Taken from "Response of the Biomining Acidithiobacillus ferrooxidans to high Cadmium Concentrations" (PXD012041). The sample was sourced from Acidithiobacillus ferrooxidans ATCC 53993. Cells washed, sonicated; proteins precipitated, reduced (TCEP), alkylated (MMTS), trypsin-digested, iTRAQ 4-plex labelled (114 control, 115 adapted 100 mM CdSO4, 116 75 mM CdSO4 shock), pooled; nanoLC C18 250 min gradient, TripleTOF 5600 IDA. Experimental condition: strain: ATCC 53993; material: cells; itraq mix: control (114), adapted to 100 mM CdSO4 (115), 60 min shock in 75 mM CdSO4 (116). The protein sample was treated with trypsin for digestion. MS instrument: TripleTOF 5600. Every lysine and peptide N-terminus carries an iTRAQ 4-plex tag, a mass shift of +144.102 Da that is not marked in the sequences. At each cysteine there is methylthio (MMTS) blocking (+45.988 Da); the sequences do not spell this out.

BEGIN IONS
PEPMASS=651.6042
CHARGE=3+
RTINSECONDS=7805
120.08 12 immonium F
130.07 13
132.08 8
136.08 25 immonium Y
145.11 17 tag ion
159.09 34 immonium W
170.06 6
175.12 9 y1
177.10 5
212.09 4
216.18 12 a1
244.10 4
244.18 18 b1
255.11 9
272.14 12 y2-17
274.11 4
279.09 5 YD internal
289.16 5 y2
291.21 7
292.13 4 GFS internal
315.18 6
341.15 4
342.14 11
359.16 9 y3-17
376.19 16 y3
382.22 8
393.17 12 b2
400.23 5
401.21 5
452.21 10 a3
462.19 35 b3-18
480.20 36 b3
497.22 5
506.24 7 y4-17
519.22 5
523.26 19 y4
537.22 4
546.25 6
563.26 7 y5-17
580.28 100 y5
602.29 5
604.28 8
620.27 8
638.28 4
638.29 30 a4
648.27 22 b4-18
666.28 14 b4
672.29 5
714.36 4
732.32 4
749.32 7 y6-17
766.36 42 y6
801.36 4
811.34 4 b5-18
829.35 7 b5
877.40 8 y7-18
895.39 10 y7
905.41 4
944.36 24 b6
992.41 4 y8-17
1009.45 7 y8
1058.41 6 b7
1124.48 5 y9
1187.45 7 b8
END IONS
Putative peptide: VCSWYDNEWGFSNR - 99%
Mods: only the fixed ones
Molecular formula: C84[13C]3H117N22[15N]O25S2
Monoisotopic mass: 1951.8103 Da
Measured neutral mass: 1951.791 Da
Order not shown by the fragments: none